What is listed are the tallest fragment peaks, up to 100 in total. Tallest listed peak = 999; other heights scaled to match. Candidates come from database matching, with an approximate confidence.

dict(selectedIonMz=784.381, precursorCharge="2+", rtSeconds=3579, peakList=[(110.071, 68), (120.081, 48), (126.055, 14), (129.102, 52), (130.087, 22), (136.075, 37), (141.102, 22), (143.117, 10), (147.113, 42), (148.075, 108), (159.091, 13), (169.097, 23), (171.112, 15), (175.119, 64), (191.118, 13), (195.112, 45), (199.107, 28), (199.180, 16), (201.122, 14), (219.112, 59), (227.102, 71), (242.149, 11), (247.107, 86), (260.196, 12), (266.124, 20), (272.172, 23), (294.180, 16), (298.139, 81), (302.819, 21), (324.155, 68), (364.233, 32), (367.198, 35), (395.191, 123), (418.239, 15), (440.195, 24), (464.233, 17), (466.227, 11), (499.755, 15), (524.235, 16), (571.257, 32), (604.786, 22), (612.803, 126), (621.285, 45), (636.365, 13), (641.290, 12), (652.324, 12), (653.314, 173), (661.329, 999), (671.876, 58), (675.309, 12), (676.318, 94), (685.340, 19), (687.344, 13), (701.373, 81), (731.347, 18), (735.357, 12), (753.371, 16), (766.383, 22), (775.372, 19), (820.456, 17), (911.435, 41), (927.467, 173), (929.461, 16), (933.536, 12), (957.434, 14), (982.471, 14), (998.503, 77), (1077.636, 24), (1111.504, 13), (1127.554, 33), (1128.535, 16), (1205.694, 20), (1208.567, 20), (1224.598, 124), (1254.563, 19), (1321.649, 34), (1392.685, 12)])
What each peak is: y1 175.119; y4 418.239; y6 701.373; y8 927.467; y8^2+ 464.233; y9 998.503; y9^2+ 499.755; y10 1127.554; y11 1224.598; y11^2+ 612.803; y12 1321.649; y12^2+ 661.329; y13 1392.685; b2 247.107; b6 641.290; y12-H2O^2+ 652.324; a1 148.075; a2 219.112; precursor-H2O^2+ 775.372; AP-CO internal 141.102; AP internal 169.097; PP internal 195.112; PE-CO internal 199.107; PE internal 227.102; PEA internal 298.139; PPE internal 324.155; APPE internal 395.191; PEAPE internal 524.235; PPEAPE internal 621.285; Imm-F 120.081; Imm-W 159.091
Best match: [+27.9949]-FAPPEAPEPWSGVR
P(correct): 0.85
Also possible: another sequence or form (0.15)
Theoretical neutral mass: 1566.7467 Da
Intensity explained: 68%
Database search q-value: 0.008
Neutral mass: 1566.747 Da

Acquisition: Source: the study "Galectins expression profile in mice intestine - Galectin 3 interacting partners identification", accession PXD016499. Organism of origin: Mus musculus. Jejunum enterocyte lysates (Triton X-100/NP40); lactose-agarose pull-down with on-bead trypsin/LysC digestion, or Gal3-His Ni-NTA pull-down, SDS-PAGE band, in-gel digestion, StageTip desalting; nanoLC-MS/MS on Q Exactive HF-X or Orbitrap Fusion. Sample details: strain: C57BL/6; material: jejunum enterocytes. The peptides result from digestion with trypsin. Ions fragmented via HCD.